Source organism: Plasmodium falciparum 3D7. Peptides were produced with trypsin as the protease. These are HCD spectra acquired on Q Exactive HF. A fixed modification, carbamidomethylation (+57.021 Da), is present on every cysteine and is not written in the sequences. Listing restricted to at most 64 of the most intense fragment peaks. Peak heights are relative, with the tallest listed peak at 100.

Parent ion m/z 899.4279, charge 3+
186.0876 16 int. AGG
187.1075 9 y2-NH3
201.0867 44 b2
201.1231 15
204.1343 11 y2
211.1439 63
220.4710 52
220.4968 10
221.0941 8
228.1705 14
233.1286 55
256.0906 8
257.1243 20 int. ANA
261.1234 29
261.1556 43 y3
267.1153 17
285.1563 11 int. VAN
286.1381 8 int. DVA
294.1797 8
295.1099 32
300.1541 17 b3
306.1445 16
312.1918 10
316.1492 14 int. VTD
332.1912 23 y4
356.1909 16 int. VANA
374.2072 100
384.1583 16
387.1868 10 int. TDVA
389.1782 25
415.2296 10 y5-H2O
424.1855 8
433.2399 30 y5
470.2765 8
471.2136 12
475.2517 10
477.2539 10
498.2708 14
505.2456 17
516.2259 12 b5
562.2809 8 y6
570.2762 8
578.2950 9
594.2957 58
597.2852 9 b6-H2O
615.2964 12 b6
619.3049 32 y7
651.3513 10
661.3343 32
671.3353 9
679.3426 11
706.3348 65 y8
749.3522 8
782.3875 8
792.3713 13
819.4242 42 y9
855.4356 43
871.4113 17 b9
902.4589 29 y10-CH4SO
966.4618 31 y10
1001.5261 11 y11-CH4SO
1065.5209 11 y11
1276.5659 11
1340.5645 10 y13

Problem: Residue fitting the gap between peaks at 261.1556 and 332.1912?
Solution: The gap amounts to 71.0356; the matching residue is alanine (A) at residue mass 71.0371.

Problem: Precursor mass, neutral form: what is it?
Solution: Computed: 2695.262 Da. Method: (m/z − 1.00728) × 3.

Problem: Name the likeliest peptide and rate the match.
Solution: AEVTDVANAVLDGTDCVM[+15.9949]LSGETAGGK - fairly confident

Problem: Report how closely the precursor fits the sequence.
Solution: Taking 899.4178 as the calculated m/z, the error equals +11.2 ppm.

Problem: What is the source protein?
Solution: Pyruvate kinase (PF3D7_0626800, C6KTA4), residues 328 to 354.

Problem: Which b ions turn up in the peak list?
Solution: b2, b3, b5, b6 and b9.

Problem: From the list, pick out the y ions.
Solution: y2, y3, y4, y5, y6, y7, y8, y9, y10, y11 and y13.